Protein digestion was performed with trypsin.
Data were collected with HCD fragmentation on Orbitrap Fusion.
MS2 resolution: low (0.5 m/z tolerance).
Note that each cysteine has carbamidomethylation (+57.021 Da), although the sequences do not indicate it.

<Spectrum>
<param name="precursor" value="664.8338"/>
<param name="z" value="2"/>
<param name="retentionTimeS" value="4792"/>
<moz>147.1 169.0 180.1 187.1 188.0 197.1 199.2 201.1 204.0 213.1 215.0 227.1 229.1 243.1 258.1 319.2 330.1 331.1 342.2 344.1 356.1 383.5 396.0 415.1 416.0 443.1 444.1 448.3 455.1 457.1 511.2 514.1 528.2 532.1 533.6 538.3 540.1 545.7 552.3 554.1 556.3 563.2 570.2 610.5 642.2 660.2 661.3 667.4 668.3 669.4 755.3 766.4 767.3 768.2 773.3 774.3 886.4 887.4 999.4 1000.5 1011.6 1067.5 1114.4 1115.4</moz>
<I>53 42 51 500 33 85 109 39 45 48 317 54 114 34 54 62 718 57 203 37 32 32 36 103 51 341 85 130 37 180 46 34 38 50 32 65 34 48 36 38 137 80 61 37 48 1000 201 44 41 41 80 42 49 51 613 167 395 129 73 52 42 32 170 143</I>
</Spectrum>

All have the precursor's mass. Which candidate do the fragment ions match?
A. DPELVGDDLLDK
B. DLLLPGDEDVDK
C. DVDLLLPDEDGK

Result: C, DVDLLLPDEDGK. Match counts for b and y ions: 6 for A, 6 for B and 16 for C.

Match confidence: 99%
What each peak is:
147.1 → y1
187.1 → a2
197.1 → b2-H2O
204.0 → y2
215.0 → b2
319.2 → y3
330.1 → b3
415.1 → a4
443.1 → b4
444.1 → b4 isotope
448.3 → y4
528.2 → a5
538.3 → b5-H2O
556.3 → b5
563.2 → y5
642.2 → y6-H2O
660.2 → y6
661.3 → y6 isotope
755.3 → y7-H2O
766.4 → b7
773.3 → y7
774.3 → y7 isotope
886.4 → y8
887.4 → y8 isotope
999.4 → y9
1000.5 → y9 isotope
1114.4 → y10
1115.4 → y10 isotope